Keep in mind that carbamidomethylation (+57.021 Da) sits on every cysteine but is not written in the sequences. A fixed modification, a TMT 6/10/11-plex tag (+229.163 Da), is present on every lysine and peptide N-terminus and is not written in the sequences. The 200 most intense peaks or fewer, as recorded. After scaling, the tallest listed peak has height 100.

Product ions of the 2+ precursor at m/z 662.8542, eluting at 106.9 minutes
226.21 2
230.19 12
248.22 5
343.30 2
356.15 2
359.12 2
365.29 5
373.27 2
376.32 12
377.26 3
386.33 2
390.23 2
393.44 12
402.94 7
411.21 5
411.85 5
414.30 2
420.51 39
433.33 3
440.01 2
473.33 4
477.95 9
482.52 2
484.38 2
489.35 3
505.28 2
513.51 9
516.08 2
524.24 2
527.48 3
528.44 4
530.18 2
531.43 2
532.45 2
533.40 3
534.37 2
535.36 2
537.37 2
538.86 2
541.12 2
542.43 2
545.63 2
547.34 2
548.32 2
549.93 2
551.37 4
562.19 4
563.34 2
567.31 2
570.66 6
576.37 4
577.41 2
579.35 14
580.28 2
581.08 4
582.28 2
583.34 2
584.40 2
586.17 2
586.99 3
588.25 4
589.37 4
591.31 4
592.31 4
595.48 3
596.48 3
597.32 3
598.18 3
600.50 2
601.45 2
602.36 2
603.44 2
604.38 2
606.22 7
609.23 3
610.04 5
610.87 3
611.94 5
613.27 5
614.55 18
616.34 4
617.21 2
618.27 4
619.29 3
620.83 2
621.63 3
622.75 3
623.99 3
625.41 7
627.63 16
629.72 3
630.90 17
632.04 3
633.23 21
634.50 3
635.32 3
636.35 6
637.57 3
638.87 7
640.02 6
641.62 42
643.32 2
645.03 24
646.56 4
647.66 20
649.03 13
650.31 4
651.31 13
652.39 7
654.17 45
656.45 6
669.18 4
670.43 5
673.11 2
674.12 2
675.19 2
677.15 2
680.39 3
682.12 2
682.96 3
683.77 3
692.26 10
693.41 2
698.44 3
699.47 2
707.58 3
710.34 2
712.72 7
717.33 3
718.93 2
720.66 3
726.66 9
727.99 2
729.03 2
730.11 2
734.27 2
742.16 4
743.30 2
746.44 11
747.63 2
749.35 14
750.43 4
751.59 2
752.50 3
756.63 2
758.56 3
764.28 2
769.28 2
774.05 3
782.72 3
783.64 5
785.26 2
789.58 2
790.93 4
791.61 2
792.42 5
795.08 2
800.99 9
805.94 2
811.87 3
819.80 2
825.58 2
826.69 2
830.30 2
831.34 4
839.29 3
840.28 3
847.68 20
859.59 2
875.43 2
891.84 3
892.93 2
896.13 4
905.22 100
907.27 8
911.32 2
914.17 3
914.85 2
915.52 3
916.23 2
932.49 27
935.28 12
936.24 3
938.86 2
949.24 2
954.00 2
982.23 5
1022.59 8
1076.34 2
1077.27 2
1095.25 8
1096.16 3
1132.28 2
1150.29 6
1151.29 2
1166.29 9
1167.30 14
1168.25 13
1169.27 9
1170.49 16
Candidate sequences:
#1 YWLGWSQR - 0.99
Chemical formula: C61[13C]4H90N15[15N]O14
Share of listed intensity explained: 17%
Backbone bonds with an ion: 6 of 7
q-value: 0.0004
Species: Homo sapiens
Neutral mass: 1323.694 Da
Order not shown by the fragments: Q7-R8
Peak labels: b_1 393.44; b_2 579.35; b_2 isotope 580.28; y_5 633.23; parent-H2O^2 654.17; b_3 692.26; b_3 isotope 693.41; y_6 746.44; y_6 isotope 747.63; b_4 749.35; b_4 isotope 750.43; y_7 932.49; b_5 935.28; b_5 isotope 936.24; b_6 1022.59

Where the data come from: Organism of origin: Homo sapiens. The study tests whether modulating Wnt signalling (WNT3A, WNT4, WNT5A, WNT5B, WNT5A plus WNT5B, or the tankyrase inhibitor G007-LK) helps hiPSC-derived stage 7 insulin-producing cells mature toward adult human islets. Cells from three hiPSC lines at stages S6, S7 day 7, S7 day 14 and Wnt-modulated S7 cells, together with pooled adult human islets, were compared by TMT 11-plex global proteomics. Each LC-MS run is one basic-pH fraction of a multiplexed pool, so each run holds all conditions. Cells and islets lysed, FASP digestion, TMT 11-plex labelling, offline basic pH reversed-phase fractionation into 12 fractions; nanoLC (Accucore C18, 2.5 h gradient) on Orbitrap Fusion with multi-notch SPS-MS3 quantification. Sample conditions: run type: fraction series; material: hiPSC-derived pancreatic endocrine cells and adult pancreatic islets (mixed in TMT pool); extract: basic pH reversed-phase peptide fraction. Enzymatic digestion was performed using trypsin. Instrument: Orbitrap Fusion (fragmentation by CID). Fragment masses are of low resolution, good to about 0.5 m/z.